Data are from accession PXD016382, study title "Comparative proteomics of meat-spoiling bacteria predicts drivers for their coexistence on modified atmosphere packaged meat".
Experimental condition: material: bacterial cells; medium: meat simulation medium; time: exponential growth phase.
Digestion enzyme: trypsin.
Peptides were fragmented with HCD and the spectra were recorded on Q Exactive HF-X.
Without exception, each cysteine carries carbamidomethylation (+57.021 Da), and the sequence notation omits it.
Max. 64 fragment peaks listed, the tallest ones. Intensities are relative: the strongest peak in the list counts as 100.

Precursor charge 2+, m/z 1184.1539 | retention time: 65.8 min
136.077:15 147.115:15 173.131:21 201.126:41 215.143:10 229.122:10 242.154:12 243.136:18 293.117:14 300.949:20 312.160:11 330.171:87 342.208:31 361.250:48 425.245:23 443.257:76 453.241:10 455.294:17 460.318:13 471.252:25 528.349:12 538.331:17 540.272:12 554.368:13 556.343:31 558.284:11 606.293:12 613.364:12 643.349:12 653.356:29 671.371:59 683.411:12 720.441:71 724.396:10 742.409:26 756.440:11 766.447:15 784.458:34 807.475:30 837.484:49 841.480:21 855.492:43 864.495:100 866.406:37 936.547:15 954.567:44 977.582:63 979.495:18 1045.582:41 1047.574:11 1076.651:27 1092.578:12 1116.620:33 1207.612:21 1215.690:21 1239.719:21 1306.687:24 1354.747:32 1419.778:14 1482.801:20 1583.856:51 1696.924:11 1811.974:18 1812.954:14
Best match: SLELLDITQDYVIGSPYVTIK
ID confidence: confident
Mods: none; Molecular formula: C109H175N23O35; Calculated monoisotopic mass: 2366.2621 Da; Error: +13.2 ppm; Intensity explained: 64%; Cleavages seen: 17 of 20; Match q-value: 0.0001; From protein: DUF262 domain-containing protein (CNY62_09885, A0A291KHV5); Residues the ladder does not order: S1-L2, P16-Y17, T19-I20
Fragment ions:
imm Y 136.077
y(1) 147.115
a(2) 173.131
b(2) 201.126
int IT 215.143
int LD 229.122
int LE 243.136
b(3)-H2O 312.160
b(3) 330.171
int LLD 342.208
y(3) 361.250
b(4)-H2O 425.245
b(4) 443.257
int LLDI 455.294
y(4) 460.318
int ELLD 471.252
a(5) 528.349
b(5)-H2O 538.331
b(5) 556.343
b(6)-H2O 653.356
b(6) 671.371
y(6) 720.441
b(7)-H2O 766.447
b(7) 784.458
y(7) 807.475
y(8) 864.495
y(9) 977.582
y(10) 1076.651
y(11) 1239.719
y(12) 1354.747
y(13) 1482.801
y(14) 1583.856
y(16) 1811.974